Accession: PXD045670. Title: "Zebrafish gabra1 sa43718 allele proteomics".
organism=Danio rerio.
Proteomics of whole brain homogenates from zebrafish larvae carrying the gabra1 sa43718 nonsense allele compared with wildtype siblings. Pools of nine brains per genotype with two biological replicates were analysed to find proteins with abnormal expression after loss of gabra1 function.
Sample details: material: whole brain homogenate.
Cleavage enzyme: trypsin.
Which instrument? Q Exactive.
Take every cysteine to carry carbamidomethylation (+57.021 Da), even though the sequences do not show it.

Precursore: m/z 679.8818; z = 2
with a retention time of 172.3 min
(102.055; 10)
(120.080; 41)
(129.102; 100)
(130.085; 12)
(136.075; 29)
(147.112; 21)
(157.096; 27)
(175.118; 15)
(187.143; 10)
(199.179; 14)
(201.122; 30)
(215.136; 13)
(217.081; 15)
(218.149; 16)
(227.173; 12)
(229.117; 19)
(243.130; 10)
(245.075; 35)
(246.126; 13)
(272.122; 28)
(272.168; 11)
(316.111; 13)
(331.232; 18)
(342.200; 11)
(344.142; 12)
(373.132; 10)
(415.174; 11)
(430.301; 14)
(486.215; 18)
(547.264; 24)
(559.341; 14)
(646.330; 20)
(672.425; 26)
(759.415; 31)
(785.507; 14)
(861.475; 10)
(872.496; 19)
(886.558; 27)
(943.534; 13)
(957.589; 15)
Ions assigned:
  147.11 y1
  218.15 y2
  331.23 y3
  430.30 y4
  559.34 y5
  672.43 y6
  785.51 y7
  886.56 y8
  957.59 y9
  157.10 b2
  272.12 b3
  130.09 y1-NH3
  201.12 y2-NH3
  129.10 a2
  187.14 internal-TI-CO
  199.18 internal-II-CO
  215.14 internal-TI
  217.08 internal-DE-CO
  227.17 internal-II
  229.12 internal-EV
  245.08 internal-DE
  316.11 internal-DEA
  342.20 internal-IEV
  344.14 internal-VDE
  102.06 imm. E
Shortlist:
1) GVDEATIIEVLAK as its M+1 isotope (confidence 90%)
Calculated mass: 1356.7500 Da
Share of listed intensity explained: 66%
Observed mass: 1357.749 Da (M+1 peak)